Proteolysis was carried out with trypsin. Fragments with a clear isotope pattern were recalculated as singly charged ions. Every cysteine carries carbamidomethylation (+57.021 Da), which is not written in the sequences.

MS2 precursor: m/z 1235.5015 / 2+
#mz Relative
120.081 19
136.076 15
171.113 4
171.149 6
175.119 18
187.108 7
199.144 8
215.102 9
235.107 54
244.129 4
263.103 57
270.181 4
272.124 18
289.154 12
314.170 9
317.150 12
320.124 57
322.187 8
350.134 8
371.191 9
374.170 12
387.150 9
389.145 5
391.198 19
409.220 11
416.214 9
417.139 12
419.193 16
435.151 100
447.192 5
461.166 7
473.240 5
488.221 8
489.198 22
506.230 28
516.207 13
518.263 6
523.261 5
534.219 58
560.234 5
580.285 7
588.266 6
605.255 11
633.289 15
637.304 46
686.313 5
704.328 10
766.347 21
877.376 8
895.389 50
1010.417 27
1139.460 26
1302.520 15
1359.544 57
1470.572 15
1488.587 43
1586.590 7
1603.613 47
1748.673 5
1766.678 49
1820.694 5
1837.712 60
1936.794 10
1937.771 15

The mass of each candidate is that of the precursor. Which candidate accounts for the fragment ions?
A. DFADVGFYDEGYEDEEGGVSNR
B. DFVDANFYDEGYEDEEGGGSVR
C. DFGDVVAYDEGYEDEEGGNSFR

Final answer: C, DFGDVVAYDEGYEDEEGGNSFR. Totals of matched b and y ions: 3 for A, 2 for B and 23 for C.

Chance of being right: 0.99
Identified fragments: 435.151 -> b4, 1837.712 -> y16, 534.219 -> b5, 320.124 -> b3, 263.103 -> b2, 1359.544 -> y12, 235.107 -> a2, 895.389 -> y8, 1766.678 -> y15, 1603.613 -> y14, 637.304 -> y6, 1488.587 -> y13, 506.230 -> y4-NH3, 1010.417 -> y9, 1139.460 -> y10, 766.347 -> y7, 120.081 -> Imm-F, 272.124 -> int(GDV), 175.119 -> y1, 419.193 -> int(FGDV), 1302.520 -> y11, 1470.572 -> y13-H2O, 136.076 -> Imm-Y, 633.289 -> b6, 516.207 -> b5-H2O, 417.139 -> b4-H2O, 409.220 -> y3, 704.328 -> b7, 1936.794 -> y17, 371.191 -> int(GDVV), 314.170 -> int(DVV), 215.102 -> int(DV), 877.376 -> y8-H2O, 322.187 -> y2, 350.134 -> int(AYD), 199.144 -> int(VV), 580.285 -> y5, 187.108 -> int(DV-CO), 1586.590 -> y14-NH3, 171.149 -> int(VV-CO), 523.261 -> y4, 686.313 -> b7-H2O, 1820.694 -> y16-NH3, 1748.673 -> y15-H2O, 171.113 -> int(VA), 270.181 -> int(VVA)